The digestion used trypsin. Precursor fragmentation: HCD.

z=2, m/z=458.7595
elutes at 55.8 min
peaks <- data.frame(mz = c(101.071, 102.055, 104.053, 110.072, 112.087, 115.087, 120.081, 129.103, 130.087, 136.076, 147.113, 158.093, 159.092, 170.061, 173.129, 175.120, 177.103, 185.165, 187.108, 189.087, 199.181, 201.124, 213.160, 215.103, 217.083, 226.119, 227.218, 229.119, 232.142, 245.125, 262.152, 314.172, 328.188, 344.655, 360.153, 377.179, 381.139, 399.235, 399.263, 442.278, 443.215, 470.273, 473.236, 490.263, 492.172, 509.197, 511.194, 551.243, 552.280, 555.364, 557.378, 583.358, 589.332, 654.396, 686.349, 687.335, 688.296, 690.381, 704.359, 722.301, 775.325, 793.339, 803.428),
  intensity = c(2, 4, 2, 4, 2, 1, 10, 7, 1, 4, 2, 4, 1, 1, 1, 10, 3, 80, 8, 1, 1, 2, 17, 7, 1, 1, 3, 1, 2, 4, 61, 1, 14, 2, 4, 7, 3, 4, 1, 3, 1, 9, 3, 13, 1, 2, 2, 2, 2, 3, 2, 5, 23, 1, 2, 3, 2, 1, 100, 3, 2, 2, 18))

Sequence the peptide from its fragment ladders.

Converting the precursor at m/z 458.7595 (2+) to neutral mass gives 915.504 Da.

y-ion series, C-terminus onward, starting at 19.018 (water plus a proton):
y1 175.120: +156.102 = R
y2 262.152: +87.032 = S
y3 377.179: +115.027 = D
y4 490.263: +113.084 = L/I
y5 589.332: +99.069 = V
y6 704.359: +115.027 = D
y7 803.428: +99.069 = V
Difference between MH+ and the last y ion: 113.08 = L/I

From a start of one proton (1.007), the b ions read from the N-terminal end:
b2 213.160: +212.153 = possibly L/I + V (order not shown)
b3 328.188: +115.028 = D

LVDVLDSR, calculated mass 915.503 Da, is the peptide that was matched. The ladders do not distinguish L from I.

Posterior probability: 0.99
Fragment assignments:
R-NH3 immonium 112.087
y1-NH3+ 158.093
y1+ 175.120
a2+ 185.165
int. VD-CO 187.108
int. LD-CO 201.124
b2+ 213.160
int. VD 215.103
int. LD 229.119
y2-NH3+ 245.125
y2+ 262.152
int. VDV 314.172
b3+ 328.188
y3-NH3+ 360.153
y3+ 377.179
int. DVLD 443.215
y4-NH3+ 473.236
y4+ 490.263
y5+ 589.332
y6-H2O+ 686.349
y6-NH3+ 687.335
y6+ 704.359
y7+ 803.428